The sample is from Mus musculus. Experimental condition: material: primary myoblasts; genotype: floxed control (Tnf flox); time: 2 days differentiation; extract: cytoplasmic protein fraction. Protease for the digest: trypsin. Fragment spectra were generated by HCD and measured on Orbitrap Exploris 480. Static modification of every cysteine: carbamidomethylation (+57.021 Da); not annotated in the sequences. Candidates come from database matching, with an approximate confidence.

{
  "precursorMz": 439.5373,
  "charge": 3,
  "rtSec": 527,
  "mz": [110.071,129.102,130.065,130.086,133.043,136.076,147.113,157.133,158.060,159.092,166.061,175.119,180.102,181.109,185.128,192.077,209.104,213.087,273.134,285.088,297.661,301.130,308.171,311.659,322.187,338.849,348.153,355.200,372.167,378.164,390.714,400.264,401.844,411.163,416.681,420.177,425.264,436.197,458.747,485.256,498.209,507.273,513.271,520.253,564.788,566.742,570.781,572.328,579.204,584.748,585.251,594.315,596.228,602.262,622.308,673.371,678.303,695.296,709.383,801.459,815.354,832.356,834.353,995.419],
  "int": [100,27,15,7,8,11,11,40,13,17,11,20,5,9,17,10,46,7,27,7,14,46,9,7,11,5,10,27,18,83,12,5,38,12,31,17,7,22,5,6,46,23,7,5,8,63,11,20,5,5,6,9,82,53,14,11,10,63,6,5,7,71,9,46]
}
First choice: LAHYHVCCTR
Estimated probability: 99%
PTMs: only the fixed ones
Formula: C55H85N19O15S2
Calculated mass: 1315.5914 Da
Error: -1.0 ppm
Bonds covered: 8 of 9
Protein match: Bifunctional UDP-N-acetylglucosamine 2-epimerase/N-acetylmannosamine kinase (Gne, Q91WG8)
Protein positions: 153-162
Taxon: Mus musculus
Neutral mass: 1315.590 Da
Residues the ladder does not order: C8-T9
Fragment ions:
immonium H	110.07
immonium C(cam)	133.04
immonium Y	136.08
a2	157.13
y1	175.12
AH-CO internal	181.11
b2	185.13
AH internal	209.10
HY-CO internal	273.13
HY internal	301.13
b5 2+	311.66
b3	322.19
y5 2+	348.15
AHY internal	372.17
y8 3+	378.16
y9 3+	401.84
y6 2+	416.68
y3	436.20
b4	485.26
y7 2+	498.21
y8 2+	566.74
y4-NH3	579.20
a5	594.32
y4	596.23
y9 2+	602.26
b5	622.31
y5	695.30
y6	832.36
y7	995.42